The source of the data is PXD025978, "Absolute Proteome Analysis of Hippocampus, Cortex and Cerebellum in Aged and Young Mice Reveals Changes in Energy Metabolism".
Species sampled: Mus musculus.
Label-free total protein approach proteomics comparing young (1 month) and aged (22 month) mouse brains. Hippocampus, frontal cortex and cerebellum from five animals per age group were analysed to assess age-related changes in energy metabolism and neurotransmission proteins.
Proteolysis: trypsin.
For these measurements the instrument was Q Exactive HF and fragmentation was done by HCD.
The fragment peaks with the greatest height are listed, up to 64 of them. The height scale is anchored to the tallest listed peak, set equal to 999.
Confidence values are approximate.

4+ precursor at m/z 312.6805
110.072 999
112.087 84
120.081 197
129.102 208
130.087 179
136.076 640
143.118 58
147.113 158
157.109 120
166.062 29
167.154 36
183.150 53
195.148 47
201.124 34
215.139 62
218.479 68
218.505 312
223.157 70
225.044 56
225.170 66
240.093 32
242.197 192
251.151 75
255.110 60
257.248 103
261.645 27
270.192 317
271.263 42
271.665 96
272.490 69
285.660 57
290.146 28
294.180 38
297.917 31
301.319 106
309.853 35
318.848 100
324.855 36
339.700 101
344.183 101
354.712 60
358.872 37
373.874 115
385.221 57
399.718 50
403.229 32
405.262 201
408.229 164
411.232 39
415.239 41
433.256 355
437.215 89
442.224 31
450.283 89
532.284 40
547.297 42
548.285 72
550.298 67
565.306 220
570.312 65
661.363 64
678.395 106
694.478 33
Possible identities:
1. RLYHLDRFK, 99%
Elemental formula: C58H90N18O13
Error: -0.5 ppm
Cleavages seen: 7 of 8
From protein: PH and SEC7 domain-containing protein 3 (Psd3, Q2PFD7)
Protein positions: 580-588
Organism: Mus musculus
Residues whose order the peaks leave open: R1-L2
Assigned peaks: 147.113 -> y1, 294.180 -> y2, 450.283 -> y3, 565.306 -> y4, 678.395 -> y5, 339.700 -> y5²⁺, 408.229 -> y6²⁺, 272.490 -> y6³⁺, 270.192 -> b2, 433.256 -> b3, 570.312 -> b4, 285.660 -> b4²⁺, 399.718 -> b6²⁺, 318.848 -> b7³⁺, 129.102 -> y1-H2O, 130.087 -> y1-NH3, 547.297 -> y4-H2O, 548.285 -> y4-NH3, 661.363 -> y5-NH3, 415.239 -> b3-H2O, 242.197 -> a2, 405.262 -> a3, 223.157 -> HL-CO internal, 251.151 -> HL internal, 385.221 -> LDR internal, 532.284 -> LDRF internal, 110.072 -> immonium H, 112.087 -> immonium R-NH3, 120.081 -> immonium F, 136.076 -> immonium Y